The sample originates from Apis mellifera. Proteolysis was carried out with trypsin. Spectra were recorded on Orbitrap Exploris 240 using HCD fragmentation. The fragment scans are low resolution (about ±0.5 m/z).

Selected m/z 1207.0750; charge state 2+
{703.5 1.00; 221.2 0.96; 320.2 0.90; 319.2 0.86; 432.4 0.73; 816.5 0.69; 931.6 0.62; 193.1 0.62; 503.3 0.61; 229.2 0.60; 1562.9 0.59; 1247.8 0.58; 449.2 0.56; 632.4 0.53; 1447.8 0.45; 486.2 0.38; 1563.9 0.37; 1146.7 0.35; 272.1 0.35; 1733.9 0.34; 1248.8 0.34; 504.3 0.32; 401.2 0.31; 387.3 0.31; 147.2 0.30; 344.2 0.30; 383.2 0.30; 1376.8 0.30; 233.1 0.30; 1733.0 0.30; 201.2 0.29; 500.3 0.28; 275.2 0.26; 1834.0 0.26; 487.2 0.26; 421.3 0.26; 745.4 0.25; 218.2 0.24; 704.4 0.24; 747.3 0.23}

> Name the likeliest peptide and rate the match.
{"GYVEMTGIDAETSQDIAEAITAK": "secure"}

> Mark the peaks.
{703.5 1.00 y7; 221.2 0.96 b2; 320.2 0.90 b3; 319.2 0.86 y3; 432.4 0.73 y4; 816.5 0.69 y8; 931.6 0.62 y9; 193.1 0.62 a2; 503.3 0.61 y5; 229.2 0.60 unknown; 1562.9 0.59 y15; 1247.8 0.58 y12; 449.2 0.56 b4; 632.4 0.53 y6; 1447.8 0.45 y14; 486.2 0.38 unknown; 1563.9 0.37 y15 M+1; 1146.7 0.35 y11; 272.1 0.35 unknown; 1733.9 0.34 y17 M+1; 1248.8 0.34 y12 M+1; 504.3 0.32 unknown; 401.2 0.31 unknown; 387.3 0.31 unknown; 147.2 0.30 y1; 344.2 0.30 unknown; 383.2 0.30 unknown; 1376.8 0.30 y13; 233.1 0.30 unknown; 1733.0 0.30 y17; 201.2 0.29 y2-NH3; 500.3 0.28 unknown; 275.2 0.26 unknown; 1834.0 0.26 y18; 487.2 0.26 unknown; 421.3 0.26 a4; 745.4 0.25 unknown; 218.2 0.24 y2; 704.4 0.24 y7 M+1; 747.3 0.23 unknown}

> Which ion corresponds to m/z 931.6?
Ion: y9. m/z: 931.6. Corresponds to the last 9 residues (DIAEAITAK), charge 1+.

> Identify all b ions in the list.
b2, b3 and b4.

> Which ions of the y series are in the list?
y1, y2, y3, y4, y5, y6, y7, y8, y9, y11, y12, y13, y14, y15, y17 and y18.

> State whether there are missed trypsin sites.
No missed cleavages.